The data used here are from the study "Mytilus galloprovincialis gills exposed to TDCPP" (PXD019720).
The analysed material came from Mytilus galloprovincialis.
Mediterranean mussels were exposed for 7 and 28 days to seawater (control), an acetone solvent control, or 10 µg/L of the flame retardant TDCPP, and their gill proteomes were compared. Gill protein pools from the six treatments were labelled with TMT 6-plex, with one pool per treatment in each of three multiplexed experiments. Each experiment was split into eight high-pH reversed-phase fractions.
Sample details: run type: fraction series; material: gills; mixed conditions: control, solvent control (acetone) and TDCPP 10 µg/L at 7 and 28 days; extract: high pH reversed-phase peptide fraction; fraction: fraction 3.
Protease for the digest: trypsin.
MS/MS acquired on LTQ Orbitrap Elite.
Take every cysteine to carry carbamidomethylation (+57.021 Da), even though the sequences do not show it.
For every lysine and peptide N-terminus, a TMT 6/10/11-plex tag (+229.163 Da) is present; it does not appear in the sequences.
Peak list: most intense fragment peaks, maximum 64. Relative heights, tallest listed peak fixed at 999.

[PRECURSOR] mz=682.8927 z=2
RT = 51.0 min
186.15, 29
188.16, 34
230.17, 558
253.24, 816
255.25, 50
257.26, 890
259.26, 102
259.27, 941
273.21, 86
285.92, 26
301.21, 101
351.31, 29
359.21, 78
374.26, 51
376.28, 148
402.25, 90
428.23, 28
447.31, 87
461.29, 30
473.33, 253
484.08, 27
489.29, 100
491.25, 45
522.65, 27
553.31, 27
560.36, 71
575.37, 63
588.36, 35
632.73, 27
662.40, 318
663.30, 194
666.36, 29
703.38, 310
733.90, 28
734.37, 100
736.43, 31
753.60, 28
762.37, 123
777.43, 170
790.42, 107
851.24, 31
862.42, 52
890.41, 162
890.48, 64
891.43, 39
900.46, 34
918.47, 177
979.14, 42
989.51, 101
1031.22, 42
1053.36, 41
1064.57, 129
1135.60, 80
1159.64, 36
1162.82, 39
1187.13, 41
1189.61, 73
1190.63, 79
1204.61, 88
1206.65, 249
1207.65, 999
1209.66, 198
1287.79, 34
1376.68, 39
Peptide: ATSVDSQAK
Chance of being right: 0.99
Modifications: only the fixed ones | Backbone bonds with an ion: 8 of 8 | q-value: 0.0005 | Precursor neutral mass: 1363.771 Da | Residues the ladder does not order: none
What each peak is: 376.28 y1+, 447.31 y2+, 575.37 y3+, 662.40 y4+, 777.43 y5+, 1064.57 y8+, 301.21 b1+, 402.25 b2+, 489.29 b3+, 588.36 b4+, 703.38 b5+, 790.42 b6+, 918.47 b7+, 989.51 b8+, 900.46 b7-H2O+, 273.21 a1+, 374.26 a2+, 461.29 a3+, 560.36 a4+, 890.48 a7+, 230.17 whole tag